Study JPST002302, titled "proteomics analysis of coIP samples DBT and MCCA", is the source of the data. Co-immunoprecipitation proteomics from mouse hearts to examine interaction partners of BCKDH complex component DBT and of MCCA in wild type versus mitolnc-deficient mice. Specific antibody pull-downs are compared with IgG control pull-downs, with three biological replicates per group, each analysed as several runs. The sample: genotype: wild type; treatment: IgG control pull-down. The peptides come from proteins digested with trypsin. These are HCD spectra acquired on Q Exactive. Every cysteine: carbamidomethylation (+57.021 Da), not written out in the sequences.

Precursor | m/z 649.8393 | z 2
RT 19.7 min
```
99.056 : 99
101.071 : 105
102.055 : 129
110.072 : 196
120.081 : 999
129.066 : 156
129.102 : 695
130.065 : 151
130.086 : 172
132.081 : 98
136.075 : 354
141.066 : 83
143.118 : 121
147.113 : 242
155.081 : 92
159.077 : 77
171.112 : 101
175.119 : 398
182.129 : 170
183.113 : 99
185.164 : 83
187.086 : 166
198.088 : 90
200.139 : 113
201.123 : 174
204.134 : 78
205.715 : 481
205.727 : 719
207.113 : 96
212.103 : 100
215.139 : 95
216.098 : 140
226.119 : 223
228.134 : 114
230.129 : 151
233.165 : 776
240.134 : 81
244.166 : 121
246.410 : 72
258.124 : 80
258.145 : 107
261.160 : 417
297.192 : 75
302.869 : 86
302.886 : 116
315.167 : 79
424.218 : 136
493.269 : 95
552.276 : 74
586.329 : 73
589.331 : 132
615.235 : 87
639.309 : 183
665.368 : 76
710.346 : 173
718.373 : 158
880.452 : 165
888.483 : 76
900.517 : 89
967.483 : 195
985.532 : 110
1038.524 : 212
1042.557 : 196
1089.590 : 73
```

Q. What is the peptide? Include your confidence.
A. {"IFASGLASGANYK": 0.99}

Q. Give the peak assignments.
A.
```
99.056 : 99 unassigned
101.071 : 105 unassigned
102.055 : 129 unassigned
110.072 : 196 unassigned
120.081 : 999 imm. F
129.066 : 156 unassigned
129.102 : 695 y1-H2O
130.065 : 151 unassigned
130.086 : 172 y1-NH3
132.081 : 98 unassigned
136.075 : 354 imm. Y
141.066 : 83 unassigned
143.118 : 121 unassigned
147.113 : 242 y1
155.081 : 92 unassigned
159.077 : 77 unassigned
171.112 : 101 unassigned
175.119 : 398 unassigned
182.129 : 170 unassigned
183.113 : 99 unassigned
185.164 : 83 unassigned
187.086 : 166 unassigned
198.088 : 90 internal ASG-H2O
200.139 : 113 unassigned
201.123 : 174 unassigned
204.134 : 78 unassigned
205.715 : 481 unassigned
205.727 : 719 unassigned
207.113 : 96 unassigned
212.103 : 100 unassigned
215.139 : 95 unassigned
216.098 : 140 internal ASG
226.119 : 223 unassigned
228.134 : 114 unassigned
230.129 : 151 unassigned
233.165 : 776 a2
240.134 : 81 internal SGL-H2O
244.166 : 121 unassigned
246.410 : 72 unassigned
258.124 : 80 unassigned
258.145 : 107 internal SGL
261.160 : 417 b2
297.192 : 75 unassigned
302.869 : 86 unassigned
302.886 : 116 unassigned
315.167 : 79 unassigned
424.218 : 136 y3
493.269 : 95 unassigned
552.276 : 74 y5
586.329 : 73 unassigned
589.331 : 132 b6
615.235 : 87 unassigned
639.309 : 183 y6
665.368 : 76 unassigned
710.346 : 173 y7
718.373 : 158 unassigned
880.452 : 165 y9
888.483 : 76 unassigned
900.517 : 89 unassigned
967.483 : 195 y10
985.532 : 110 unassigned
1038.524 : 212 y11
1042.557 : 196 unassigned
1089.590 : 73 unassigned
```

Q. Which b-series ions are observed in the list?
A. b2 and b6.

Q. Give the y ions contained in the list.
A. y1, y3, y5, y6, y7, y9, y10 and y11.

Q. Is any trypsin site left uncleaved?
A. None present.

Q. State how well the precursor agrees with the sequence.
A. Calculation gives m/z 649.8406, hence an error of -2.0 ppm.